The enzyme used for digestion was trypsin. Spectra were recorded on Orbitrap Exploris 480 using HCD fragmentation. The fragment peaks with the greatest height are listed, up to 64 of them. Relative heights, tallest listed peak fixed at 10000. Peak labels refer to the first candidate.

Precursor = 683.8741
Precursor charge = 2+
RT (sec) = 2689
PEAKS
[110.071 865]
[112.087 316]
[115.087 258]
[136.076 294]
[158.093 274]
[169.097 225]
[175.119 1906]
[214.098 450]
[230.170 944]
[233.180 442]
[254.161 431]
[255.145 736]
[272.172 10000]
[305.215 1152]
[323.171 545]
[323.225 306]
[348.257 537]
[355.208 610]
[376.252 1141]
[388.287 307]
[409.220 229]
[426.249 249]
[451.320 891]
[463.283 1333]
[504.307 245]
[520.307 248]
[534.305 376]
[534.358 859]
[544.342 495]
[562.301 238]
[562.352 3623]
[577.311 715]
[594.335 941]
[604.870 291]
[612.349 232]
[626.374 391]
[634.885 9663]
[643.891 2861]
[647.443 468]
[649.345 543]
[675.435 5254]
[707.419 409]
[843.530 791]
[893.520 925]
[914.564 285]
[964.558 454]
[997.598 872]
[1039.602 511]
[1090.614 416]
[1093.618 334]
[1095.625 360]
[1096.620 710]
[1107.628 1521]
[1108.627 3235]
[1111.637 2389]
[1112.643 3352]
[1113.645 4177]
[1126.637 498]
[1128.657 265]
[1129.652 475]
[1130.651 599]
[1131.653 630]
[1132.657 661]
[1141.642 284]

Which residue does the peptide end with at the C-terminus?
R, that is, arginine.

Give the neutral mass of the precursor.
1365.734 Da, found by subtracting 1.00728 from the m/z and multiplying the difference by 2.

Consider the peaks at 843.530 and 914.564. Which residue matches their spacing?
Delta = 71.034; match: alanine (A) (residue mass 71.037).

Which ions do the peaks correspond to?
ion	m/z
y1 +R	175.119
y2 +P	272.172
b1 +[+304.2071]-A	376.252
b2 +S	463.283
b3 +V	562.352
b4 +L	675.435
b6 +PA	843.530
b7 +A	914.564
y1-NH3	158.093
y2-H2O	254.161
y2-NH3	255.145
y3-H3PO4	355.208
y4-H3PO4	426.249
y6-H3PO4	594.335
y7-H3PO4	707.419
y9-H3PO4	893.520
b3-H2O	544.342
b8-H3PO4	997.598
a1	348.257
a3	534.358
a4	647.443
precursor-H3PO4++	634.885
internal-PA	169.097
imm R-NH3	112.087
tag ion	305.215

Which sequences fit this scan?
[+304.2071]-ASVLPAAT[+79.9663]PR 99%

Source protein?
cAMP-dependent protein kinase type II-alpha regulatory subunit (PRKAR2A, P13861), residues 47 to 56.

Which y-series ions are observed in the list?
y1 and y2.

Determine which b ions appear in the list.
b1, b2, b3, b4, b6 and b7.

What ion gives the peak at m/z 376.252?
At m/z 376.252: b1, corresponding to the first residue (A), charge 1+.